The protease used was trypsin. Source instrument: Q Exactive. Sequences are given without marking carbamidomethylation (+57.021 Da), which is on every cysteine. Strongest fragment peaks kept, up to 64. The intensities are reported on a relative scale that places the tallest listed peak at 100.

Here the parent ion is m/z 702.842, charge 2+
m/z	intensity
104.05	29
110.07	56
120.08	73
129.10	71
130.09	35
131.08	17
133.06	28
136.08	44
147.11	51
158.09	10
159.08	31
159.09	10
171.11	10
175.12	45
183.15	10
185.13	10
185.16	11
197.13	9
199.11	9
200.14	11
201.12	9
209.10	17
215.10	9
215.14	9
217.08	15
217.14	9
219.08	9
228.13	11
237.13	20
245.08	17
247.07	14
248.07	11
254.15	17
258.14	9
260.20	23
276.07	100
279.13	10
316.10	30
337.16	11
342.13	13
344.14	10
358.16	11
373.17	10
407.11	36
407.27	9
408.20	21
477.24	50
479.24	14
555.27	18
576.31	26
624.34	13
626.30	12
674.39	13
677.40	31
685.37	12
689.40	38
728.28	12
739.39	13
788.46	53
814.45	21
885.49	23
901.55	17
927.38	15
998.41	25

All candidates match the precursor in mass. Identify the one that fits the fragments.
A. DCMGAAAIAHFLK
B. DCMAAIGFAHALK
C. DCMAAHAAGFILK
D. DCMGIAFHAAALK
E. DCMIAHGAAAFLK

Result: E, DCMIAHGAAAFLK.

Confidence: 0.99
Peak assignments:
276.07: b2
120.08: imm(F)
129.10: y1-H2O
110.07: imm(H)
147.11: y1
407.11: b3
130.09: y1-NH3
677.40: y7
104.05: imm(M)
998.41: b10
260.20: y2
885.49: y9
814.45: y8
927.38: b9
728.28: b6
248.07: a2
407.27: y3